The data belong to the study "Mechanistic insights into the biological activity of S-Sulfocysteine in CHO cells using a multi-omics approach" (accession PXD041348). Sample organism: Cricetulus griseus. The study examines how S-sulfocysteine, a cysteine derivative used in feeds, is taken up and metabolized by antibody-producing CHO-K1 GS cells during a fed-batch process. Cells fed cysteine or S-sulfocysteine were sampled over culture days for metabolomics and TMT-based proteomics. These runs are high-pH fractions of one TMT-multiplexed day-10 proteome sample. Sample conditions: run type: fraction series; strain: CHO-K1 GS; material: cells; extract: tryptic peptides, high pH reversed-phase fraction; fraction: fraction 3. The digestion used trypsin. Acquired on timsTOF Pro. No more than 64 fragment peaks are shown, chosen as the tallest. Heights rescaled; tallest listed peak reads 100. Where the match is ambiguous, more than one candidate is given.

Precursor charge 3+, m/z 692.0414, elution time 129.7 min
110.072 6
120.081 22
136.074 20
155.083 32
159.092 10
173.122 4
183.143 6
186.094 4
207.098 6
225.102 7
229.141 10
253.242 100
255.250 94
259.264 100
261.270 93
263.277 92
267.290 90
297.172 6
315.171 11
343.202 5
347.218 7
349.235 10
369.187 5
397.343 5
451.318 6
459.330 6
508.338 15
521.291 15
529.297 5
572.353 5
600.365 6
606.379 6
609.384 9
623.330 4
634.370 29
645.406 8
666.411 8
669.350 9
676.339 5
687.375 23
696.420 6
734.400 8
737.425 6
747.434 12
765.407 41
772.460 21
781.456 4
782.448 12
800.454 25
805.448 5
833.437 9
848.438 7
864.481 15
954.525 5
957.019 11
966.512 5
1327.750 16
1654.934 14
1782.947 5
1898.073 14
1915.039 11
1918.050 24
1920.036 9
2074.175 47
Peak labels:
y1	451.318
y2	508.338
b2	521.291
a3	606.379
y3	609.384
b3	634.370
y4	666.411
b4	765.407
y13-NH3 2+	833.437
b5	864.481
y7	966.512
Top candidate: (tmtpro)-SEIMVMLGENGTGK(tmtpro)
Match probability: 90%
PTMs: a TMTpro tag on the N-terminus and a TMTpro tag on K14
Formula: C76[13C]14H154N18[15N]4O28S2
Precursor mass error: -3.5 ppm
Peptide ends: one end was not made by the enzyme
Order not shown by the fragments: S1-E2, M6-L7, G8-N10